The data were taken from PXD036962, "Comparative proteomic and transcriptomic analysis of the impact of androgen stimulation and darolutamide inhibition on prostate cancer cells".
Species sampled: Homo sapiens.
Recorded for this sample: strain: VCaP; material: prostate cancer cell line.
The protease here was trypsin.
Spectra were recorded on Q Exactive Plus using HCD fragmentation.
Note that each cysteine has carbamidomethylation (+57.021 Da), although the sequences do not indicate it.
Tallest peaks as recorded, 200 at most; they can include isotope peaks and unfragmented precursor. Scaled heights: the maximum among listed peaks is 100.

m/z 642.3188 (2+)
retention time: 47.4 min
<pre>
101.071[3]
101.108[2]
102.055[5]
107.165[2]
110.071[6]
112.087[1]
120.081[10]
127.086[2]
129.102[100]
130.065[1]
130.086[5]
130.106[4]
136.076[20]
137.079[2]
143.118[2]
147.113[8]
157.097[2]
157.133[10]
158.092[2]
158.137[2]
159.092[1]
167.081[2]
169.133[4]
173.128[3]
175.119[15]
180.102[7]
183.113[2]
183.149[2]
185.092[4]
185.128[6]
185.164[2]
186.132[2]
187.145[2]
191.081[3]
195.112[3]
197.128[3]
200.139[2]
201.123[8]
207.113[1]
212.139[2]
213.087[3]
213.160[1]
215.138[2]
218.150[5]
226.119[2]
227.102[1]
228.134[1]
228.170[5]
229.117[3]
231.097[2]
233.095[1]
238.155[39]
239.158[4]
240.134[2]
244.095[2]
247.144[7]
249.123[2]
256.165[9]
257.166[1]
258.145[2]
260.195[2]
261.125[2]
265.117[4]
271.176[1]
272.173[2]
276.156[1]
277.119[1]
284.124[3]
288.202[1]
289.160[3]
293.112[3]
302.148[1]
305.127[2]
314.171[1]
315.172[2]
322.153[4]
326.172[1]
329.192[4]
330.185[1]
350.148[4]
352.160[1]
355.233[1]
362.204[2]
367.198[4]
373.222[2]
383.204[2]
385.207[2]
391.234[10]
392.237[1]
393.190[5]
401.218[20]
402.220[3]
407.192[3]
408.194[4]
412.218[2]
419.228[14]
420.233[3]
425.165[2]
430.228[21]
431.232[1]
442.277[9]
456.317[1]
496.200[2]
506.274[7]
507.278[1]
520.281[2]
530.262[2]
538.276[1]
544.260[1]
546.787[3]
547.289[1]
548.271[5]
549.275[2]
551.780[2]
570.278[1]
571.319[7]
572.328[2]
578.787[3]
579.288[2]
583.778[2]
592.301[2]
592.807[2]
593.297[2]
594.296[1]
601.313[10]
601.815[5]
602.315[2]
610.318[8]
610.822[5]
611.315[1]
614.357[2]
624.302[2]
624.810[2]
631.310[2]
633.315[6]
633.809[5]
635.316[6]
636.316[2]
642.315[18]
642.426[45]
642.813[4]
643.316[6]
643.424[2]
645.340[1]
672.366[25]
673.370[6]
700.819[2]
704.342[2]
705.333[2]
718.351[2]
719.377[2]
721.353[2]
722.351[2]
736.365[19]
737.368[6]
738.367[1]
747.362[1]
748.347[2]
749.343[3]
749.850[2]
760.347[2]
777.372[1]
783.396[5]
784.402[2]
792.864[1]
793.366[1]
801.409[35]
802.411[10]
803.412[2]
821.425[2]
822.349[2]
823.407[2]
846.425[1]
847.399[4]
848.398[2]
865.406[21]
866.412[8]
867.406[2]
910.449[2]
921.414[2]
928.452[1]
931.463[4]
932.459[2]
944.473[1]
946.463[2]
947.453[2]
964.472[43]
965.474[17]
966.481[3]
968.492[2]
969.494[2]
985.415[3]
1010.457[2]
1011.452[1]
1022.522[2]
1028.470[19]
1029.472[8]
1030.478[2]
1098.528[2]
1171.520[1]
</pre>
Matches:
1. (fo)-VKYETELAM(ox)R [0.90]
PTMs: formylation on the N-terminus and oxidation on M9 | Elemental formula: C55H90N14O19S | Precursor mass error: +0.2 ppm | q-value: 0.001 | Protein match: Keratin, type I cytoskeletal 18 (KRT18, P05783) | Position in protein: 166-175 | Protein's organism: Homo sapiens | Neutral mass: 1282.623 Da | Stretches of unproven order: none
Ion assignments:
y8-CH4SO+: 964.472
b2-H2O+: 238.155
y7-CH4SO+: 801.409
y6-CH4SO+: 672.366
y7+: 865.406
immonium Y: 136.076
b3-H2O+: 401.218
y8+: 1028.470
y6+: 736.365
prec++: 642.315
y8-CH4SO+ isotope: 965.474
y1+: 175.119
b3+: 419.228
y7-CH4SO+ isotope: 802.411
a3+: 391.234
b2+: 256.165
y4-CH4SO+: 442.277
y8+ isotope: 1029.472
prec-CH4SO++: 610.318
y7+ isotope: 866.412
y4+: 506.274
y5-CH4SO+: 571.319
prec-H2O++: 633.315
y5+: 635.316
y6-CH4SO+ isotope: 673.370
y6+ isotope: 737.368
prec++ 2nd isotope: 643.316
b4+: 548.271
immonium E: 102.055
a2+: 228.170
y3+: 393.190
prec-CH4SO++ isotope: 610.822
prec-NH3++: 633.809
prec++ isotope: 642.813
y3-CH4SO+: 329.192
y2+: 322.153
y7-H2O+: 847.399
b2-H2O+ isotope: 239.158
b3-H2O+ isotope: 402.220
y8-CH4SO+ 2nd isotope: 966.481
y9++: 578.787
y9-CH4SO++: 546.787
b3+ isotope: 420.233
y8+ 2nd isotope: 1030.478
y7-CH4SO+ 2nd isotope: 803.412
b4-H2O+: 530.262
y6-H2O+: 718.351
y5-CH4SO+ isotope: 572.328
y7-H2O+ isotope: 848.398
y1-NH3+: 158.092
y8-H2O+: 1010.457
y5+ isotope: 636.316
b6-H2O+: 760.347
y9++ isotope: 579.288
b4+ isotope: 549.275
b5-H2O+: 631.310
immonium K: 101.108
y2-NH3+: 305.127
immonium Y isotope: 137.079
internal ELA: 314.171
immonium R-NH3: 112.087
a3+ isotope: 392.237
y6+ 2nd isotope: 738.367
y4+ isotope: 507.278
y9-CH4SO++ isotope: 547.289
y9-NH3++: 570.278
b2+ isotope: 257.166
b8-H2O+: 944.473
y8-H2O+ isotope: 1011.452